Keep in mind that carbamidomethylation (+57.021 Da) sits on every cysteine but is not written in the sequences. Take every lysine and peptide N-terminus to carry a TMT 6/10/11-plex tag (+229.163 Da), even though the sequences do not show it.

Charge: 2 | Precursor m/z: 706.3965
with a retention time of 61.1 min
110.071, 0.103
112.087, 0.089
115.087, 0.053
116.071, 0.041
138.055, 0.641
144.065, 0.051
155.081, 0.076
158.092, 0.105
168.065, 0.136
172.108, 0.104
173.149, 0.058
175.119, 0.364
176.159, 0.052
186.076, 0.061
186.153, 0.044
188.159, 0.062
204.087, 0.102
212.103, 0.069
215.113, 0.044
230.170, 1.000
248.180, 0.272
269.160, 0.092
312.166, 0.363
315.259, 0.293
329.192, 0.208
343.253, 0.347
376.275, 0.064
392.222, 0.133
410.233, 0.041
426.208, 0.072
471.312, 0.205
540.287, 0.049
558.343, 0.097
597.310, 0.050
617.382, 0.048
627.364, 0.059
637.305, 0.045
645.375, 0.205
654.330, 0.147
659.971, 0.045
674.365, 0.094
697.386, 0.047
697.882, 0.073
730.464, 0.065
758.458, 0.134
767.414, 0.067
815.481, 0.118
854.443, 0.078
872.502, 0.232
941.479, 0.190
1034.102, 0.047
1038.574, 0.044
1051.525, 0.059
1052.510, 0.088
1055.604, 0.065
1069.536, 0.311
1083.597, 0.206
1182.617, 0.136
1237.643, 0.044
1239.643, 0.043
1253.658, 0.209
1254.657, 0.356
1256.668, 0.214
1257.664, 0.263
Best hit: IQSSIGGPNPGR - almost certain, 99%
Chemical formula: C57[13C]4H103N18[15N]O19
Share of listed intensity explained: 61%
Cleavages seen: 9 of 11
Protein: NHL repeat-containing protein 2 (Nhlrc2, Q8BZW8)
Location: 257-268
Organism: Mus musculus
Stretches of unproven order: P8-N9, P10-G11
Matched peaks: Imm-R-NH3 at 112.087 | internal GP at 155.081 | y1-NH3 at 158.092 | y1 at 175.119 | internal PN at 212.103 | y2-NH3 at 215.113 | tag ion at 230.170 | y3-NH3 at 312.166 | a1 at 315.259 | y3 at 329.192 | b1 at 343.253 | y4-NH3 at 426.208 | b2 at 471.312 | y5 at 540.287 | b3 at 558.343 | y6 at 597.310 | a4 at 617.382 | b4-H2O at 627.364 | y7-NH3 at 637.305 | b4 at 645.375 | y7 at 654.330 | precursor-H2O^2 at 697.386 | precursor-NH3^2 at 697.882 | a5 at 730.464 | b5 at 758.458 | y8 at 767.414 | b6 at 815.481 | y9 at 854.443 | b7 at 872.502 | y10 at 941.479 | y11-H2O at 1051.525 | y11-NH3 at 1052.510 | a9 at 1055.604 | y11 at 1069.536 | b9 at 1083.597

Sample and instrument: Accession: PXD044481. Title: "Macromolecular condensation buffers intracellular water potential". The origin of the sample is Mus musculus. Recorded for this sample: material: primary lung fibroblasts; tmt channels: control, hypoosmotic, hyperosmotic, low temperature, high temperature (duplicates) mixed in one run. Peptides were generated by digestion with trypsin. Instrument = Q Exactive; fragmentation = HCD.